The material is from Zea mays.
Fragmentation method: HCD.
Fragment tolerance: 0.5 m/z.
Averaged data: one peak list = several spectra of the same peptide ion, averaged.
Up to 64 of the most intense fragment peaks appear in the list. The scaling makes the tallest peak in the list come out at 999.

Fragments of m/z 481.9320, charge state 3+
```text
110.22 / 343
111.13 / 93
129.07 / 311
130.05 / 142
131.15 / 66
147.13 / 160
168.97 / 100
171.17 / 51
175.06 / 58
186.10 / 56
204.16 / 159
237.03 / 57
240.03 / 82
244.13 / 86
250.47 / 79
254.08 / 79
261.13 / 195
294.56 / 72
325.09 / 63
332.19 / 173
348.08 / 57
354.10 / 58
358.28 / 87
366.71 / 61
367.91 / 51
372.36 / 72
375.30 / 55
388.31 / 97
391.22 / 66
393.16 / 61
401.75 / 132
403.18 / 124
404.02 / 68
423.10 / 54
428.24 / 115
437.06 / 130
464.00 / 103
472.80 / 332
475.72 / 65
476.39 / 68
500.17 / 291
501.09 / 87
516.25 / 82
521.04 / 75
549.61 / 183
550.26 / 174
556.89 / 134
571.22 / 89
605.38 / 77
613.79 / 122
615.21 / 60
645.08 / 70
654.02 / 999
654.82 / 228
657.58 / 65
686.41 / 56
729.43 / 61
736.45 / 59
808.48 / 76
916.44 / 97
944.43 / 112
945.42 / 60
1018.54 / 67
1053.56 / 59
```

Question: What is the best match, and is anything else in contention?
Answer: {"HPRPQVSAAPAAGGK": 0.99}

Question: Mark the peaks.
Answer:
immonium H: 110.22
y_1-H2O: 129.07
y_1: 147.13
y_2-H2O: 186.10
y_2: 204.16
y_3-NH3: 244.13
y_3: 261.13
y_4: 332.19
b_6 2+: 358.28
b_3: 391.22
b_7 2+: 401.75
y_5: 403.18
b_8-H2O 2+: 428.24
b_8 2+: 437.06
b_9 2+: 472.80
y_6: 500.17
y_6 M+1: 501.09
b_11 2+: 556.89
y_7: 571.22
y_13 2+: 605.38
y_14 2+: 654.02
y_9: 729.43
b_9: 944.43
b_9 M+1: 945.42
y_12: 1053.56

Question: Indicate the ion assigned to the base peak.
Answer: The identity of the m/z 654.02 peak is y_14 2+: the last 14 residues (PRPQVSAAPAAGGK), charge 2+.

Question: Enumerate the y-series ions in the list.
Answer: y1, y2, y3, y4, y5, y6, y7, y9, y12, y13 and y14.

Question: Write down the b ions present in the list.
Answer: b3, b6, b7, b8, b9 and b11.